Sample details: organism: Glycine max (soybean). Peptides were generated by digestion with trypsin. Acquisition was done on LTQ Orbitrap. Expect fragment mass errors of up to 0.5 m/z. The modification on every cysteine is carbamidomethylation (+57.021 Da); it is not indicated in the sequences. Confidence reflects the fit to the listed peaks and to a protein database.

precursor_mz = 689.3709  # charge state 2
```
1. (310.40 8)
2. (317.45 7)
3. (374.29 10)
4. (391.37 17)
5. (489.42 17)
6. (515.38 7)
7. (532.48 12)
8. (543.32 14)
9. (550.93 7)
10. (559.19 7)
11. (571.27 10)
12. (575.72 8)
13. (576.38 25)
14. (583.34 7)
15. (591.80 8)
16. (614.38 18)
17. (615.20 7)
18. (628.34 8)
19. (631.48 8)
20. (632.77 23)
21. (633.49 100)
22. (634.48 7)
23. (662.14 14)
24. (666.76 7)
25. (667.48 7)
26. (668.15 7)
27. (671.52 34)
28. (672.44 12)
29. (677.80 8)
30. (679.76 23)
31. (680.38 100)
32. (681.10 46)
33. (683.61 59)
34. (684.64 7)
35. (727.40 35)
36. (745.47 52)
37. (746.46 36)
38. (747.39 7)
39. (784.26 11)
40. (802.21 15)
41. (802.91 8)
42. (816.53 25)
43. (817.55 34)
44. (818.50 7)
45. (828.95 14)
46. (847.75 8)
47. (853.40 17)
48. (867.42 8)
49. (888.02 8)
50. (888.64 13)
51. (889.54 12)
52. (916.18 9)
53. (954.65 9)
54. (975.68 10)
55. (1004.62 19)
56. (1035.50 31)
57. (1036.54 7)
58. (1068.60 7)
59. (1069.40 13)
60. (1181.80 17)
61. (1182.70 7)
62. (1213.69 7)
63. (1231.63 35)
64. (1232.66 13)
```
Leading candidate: VGSVFAALGSDGGIK - 99%
Formula: C61H100N16O20
Calculated monoisotopic mass: 1376.7300 Da
Explained intensity: 52%
Cleavages seen: 9 of 14
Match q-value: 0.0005
Measured neutral mass: 1376.727 Da
Peaks accounted for:
374.29 y4
489.42 y5
543.32 b6-H2O
576.38 y6
614.38 b7-H2O
615.20 b7-H2O+i
633.49 y7
634.48 y7+i
680.38 precursor-H2O²⁺
727.40 b8-H2O
745.47 b8
746.46 y8
747.39 y8+i
817.55 y9
818.50 y9+i
888.64 y10
1004.62 b11
1035.50 y11
1036.54 y11+i
1213.69 b14-H2O
1231.63 b14
1232.66 b14+i